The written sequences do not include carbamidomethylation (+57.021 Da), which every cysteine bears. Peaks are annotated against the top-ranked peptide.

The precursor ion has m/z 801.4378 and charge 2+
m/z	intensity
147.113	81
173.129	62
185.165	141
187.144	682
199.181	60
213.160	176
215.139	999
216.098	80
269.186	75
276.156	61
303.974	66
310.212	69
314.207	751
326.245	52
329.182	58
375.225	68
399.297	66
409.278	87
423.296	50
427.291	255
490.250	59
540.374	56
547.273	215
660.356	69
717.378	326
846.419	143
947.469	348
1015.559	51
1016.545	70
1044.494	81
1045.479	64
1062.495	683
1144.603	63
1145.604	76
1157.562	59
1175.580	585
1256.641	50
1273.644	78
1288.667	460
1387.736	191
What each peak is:
m/z 147.113: y1
m/z 276.156: y2
m/z 375.225: y3
m/z 490.250: y4
m/z 547.273: y5
m/z 660.356: y6
m/z 717.378: y7
m/z 846.419: y8
m/z 947.469: y9
m/z 1062.495: y10
m/z 1175.580: y11
m/z 1288.667: y12
m/z 1387.736: y13
m/z 215.139: b2
m/z 314.207: b3
m/z 427.291: b4
m/z 540.374: b5
m/z 1044.494: y10-H2O
m/z 1157.562: y11-H2O
m/z 409.278: b4-H2O
m/z 187.144: a2
m/z 399.297: a4
m/z 185.165: internal-LV-CO
m/z 213.160: internal-LV
m/z 326.245: internal-LVL
First choice: TLVLLDTEGLGDVEK
Match probability: 99%
Mods: none; Formula: C70H120N16O26; Calculated monoisotopic mass: 1600.8560 Da; Precursor error: +3.2 ppm; Bonds covered: 13 of 14; Order taken from the database: T1-L2

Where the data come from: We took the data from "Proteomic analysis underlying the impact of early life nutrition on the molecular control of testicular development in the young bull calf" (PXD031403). Organism: Bos taurus. Holstein bull calves were fed a high or moderate plane of nutrition for the first 12 weeks of life. Testes parenchyma proteomes were compared to see how early life nutrition affects testicular development. Proteolytic enzyme: trypsin. These are HCD spectra acquired on Q Exactive.